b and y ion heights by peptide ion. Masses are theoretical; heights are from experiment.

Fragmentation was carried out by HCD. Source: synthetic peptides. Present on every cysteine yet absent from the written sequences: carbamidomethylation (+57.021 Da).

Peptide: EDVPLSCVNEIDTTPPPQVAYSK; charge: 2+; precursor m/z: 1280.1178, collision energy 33
m/z 147.113: 5 = y1
m/z 245.077: 7 = b2
m/z 397.208: 7 = y3
m/z 468.245: 16 = y4
m/z 792.425: 16 = y7
m/z 889.478: 28 = y8
m/z 986.531: 100 = y9
m/z 1087.578: 6 = y10
m/z 1303.653: 10 = y12

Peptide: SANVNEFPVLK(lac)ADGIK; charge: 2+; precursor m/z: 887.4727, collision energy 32
m/z 147.113: 8 = y1
m/z 159.076: 22 = b2
m/z 260.197: 2 = y2
m/z 273.119: 65 = b3
m/z 317.218: 7 = y3
m/z 372.188: 15 = b4
m/z 432.245: 20 = y4
m/z 486.231: 11 = b5
m/z 503.282: 18 = y5
m/z 615.273: 19 = b6
m/z 636.335: 9 = b11++
m/z 703.398: 11 = y6
m/z 762.342: 81 = b7
m/z 814.420: 3 = b15++
m/z 816.483: 5 = y7
m/z 859.394: 3 = b8
m/z 915.551: 5 = y8
m/z 1012.604: 100 = y9
m/z 1159.672: 33 = y10
m/z 1288.715: 4 = y11
m/z 1402.758: 28 = y12

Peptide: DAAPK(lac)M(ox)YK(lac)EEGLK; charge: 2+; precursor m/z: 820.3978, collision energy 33
m/z 147.113: 22 = y1
m/z 187.071: 94 = b2
m/z 258.108: 14 = b3
m/z 260.197: 8 = y2
m/z 317.218: 20 = y3
m/z 446.261: 17 = y4
m/z 555.277: 3 = b5
m/z 575.304: 17 = y5
m/z 643.321: 7 = y9++
m/z 691.847: 100 = y10++
m/z 727.366: 9 = y11++
m/z 775.420: 16 = y6
m/z 938.483: 32 = y7
m/z 1085.518: 26 = y8
m/z 1285.634: 12 = y9
m/z 1382.687: 31 = y10

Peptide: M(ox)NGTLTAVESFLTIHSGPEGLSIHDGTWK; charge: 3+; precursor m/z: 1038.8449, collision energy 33
m/z 147.113: 86 = y1
m/z 262.086: 85 = b2
m/z 319.107: 48 = b3
m/z 333.192: 28 = y2
m/z 420.155: 61 = b4
m/z 491.261: 100 = y4
m/z 606.288: 56 = y5
m/z 743.347: 63 = y6
m/z 810.892: 30 = y15++
m/z 856.431: 28 = y7
m/z 943.463: 46 = y8
m/z 1113.569: 30 = y10
m/z 1156.071: 46 = y21++
m/z 1241.124: 58 = y23++
m/z 1242.611: 36 = y11
m/z 1291.648: 55 = y24++
m/z 1339.664: 52 = y12
m/z 1396.686: 78 = y13
m/z 1483.718: 83 = y14
m/z 1484.711: 74 = b28++
m/z 1620.776: 84 = y15

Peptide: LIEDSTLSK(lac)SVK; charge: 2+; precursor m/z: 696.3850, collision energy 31
m/z 147.113: 25 = y1
m/z 227.175: 63 = b2
m/z 246.181: 1 = y2
m/z 333.213: 12 = y3
m/z 356.218: 11 = b3
m/z 471.245: 5 = b4
m/z 530.282: 4 = b9++
m/z 533.329: 12 = y4
m/z 558.277: 1 = b5
m/z 620.361: 33 = y5
m/z 639.843: 1 = y11++
m/z 733.445: 16 = y6
m/z 772.409: 3 = b7
m/z 834.493: 18 = y7
m/z 921.525: 24 = y8
m/z 1036.552: 39 = y9
m/z 1146.589: 1 = b10
m/z 1165.595: 100 = y10
m/z 1278.679: 4 = y11

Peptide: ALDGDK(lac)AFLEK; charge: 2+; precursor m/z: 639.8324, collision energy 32
m/z 147.113: 62 = y1
m/z 185.128: 85 = b2
m/z 276.155: 26 = y2
m/z 300.155: 22 = b3
m/z 357.177: 6 = b4
m/z 389.239: 28 = y3
m/z 404.234: 6 = y6++
m/z 472.204: 7 = b5
m/z 490.258: 12 = y8++
m/z 502.258: 2 = b9++
m/z 536.308: 49 = y4
m/z 547.772: 3 = y9++
m/z 604.314: 9 = y10++
m/z 607.345: 25 = y5
m/z 807.461: 31 = y6
m/z 890.425: 3 = b8
m/z 922.488: 14 = y7
m/z 979.509: 47 = y8
m/z 1094.536: 100 = y9
m/z 1207.620: 1 = y10

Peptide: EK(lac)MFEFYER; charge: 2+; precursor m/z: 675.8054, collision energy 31
m/z 175.119: 75 = y1
m/z 304.162: 12 = y2
m/z 307.650: 1 = y4++
m/z 330.166: 57 = b2
m/z 461.206: 25 = b3
m/z 467.225: 13 = y3
m/z 608.275: 1 = b4
m/z 614.293: 49 = y4
m/z 737.317: 1 = b5
m/z 743.336: 80 = y5
m/z 890.404: 98 = y6
m/z 1021.445: 100 = y7
m/z 1047.449: 4 = b7
m/z 1176.492: 1 = b8
m/z 1221.561: 2 = y8

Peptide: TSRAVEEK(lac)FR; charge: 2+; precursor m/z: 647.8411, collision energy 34
m/z 175.119: 18 = y1
m/z 189.087: 3 = b2
m/z 322.187: 13 = y2
m/z 522.303: 20 = y3
m/z 651.346: 38 = y4
m/z 879.457: 89 = y6
m/z 950.494: 100 = y7

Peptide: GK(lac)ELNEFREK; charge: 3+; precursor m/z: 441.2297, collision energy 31
m/z 147.113: 52 = y1
m/z 216.632: 1 = y3++
m/z 258.145: 61 = b2
m/z 276.155: 9 = y2
m/z 290.166: 27 = y4++
m/z 354.687: 5 = y5++
m/z 387.187: 36 = b3
m/z 411.709: 48 = y6++
m/z 432.257: 23 = y3
m/z 468.251: 51 = y7++
m/z 523.767: 96 = b8++
m/z 532.772: 100 = y8++
m/z 579.325: 49 = y4
m/z 614.314: 1 = b5
m/z 632.830: 6 = y9++
m/z 708.367: 28 = y5
m/z 743.357: 1 = b6
m/z 822.410: 54 = y6
m/z 890.425: 1 = b7
m/z 935.495: 4 = y7